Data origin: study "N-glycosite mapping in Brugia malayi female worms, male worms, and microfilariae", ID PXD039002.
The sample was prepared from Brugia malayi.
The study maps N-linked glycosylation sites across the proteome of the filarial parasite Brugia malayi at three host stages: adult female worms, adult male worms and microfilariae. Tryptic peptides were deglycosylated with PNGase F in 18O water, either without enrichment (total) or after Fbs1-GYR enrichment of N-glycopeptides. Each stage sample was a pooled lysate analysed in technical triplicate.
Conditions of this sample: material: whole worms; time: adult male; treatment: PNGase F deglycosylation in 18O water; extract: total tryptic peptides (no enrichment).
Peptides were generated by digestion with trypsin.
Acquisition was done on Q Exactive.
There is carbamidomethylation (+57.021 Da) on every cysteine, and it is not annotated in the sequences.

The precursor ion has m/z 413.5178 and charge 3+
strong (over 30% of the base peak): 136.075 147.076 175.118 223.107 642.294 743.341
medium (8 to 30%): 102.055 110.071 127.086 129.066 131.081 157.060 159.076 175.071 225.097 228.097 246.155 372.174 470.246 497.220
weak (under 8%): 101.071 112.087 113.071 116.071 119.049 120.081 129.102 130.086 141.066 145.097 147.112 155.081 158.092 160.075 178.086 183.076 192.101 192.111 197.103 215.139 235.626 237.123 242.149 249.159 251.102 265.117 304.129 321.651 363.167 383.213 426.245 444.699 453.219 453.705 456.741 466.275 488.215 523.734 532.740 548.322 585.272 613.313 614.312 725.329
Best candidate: SSASYTGDSHAR
Conf.: 99%
Molecular formula: C49H75N17O21; Monoisotopic mass: 1237.5323 Da; Matched intensity: 78%; Residues whose order the peaks leave open: none
Identified fragments: imm(H) at 110.071 | imm(R-NH3) at 112.087 | internal SA-CO at 131.081 | imm(Y) at 136.075 | internal SA-H2O at 141.066 | a2 at 147.076 | b2-H2O at 157.060 | y1-NH3 at 158.092 | internal SA at 159.076 | b2 at 175.071 | y1 at 175.118 | y3++ at 192.111 | internal SH-CO at 197.103 | internal SY-CO at 223.107 | internal SH at 225.097 | b3-H2O at 228.097 | y4++ at 235.626 | internal YT-CO at 237.123 | y2 at 246.155 | internal SY at 251.102 | internal YT at 265.117 | y6++ at 321.651 | y7-H2O++ at 363.167 | y7++ at 372.174 | y3 at 383.213 | y8-H2O++ at 444.699 | y4-NH3 at 453.219 | y8++ at 453.705 | y4 at 470.246 | y9-H2O++ at 488.215 | y9++ at 497.220 | y10-H2O++ at 523.734 | y10++ at 532.740 | y5 at 585.272 | y6 at 642.294 | y7-H2O at 725.329 | y7 at 743.341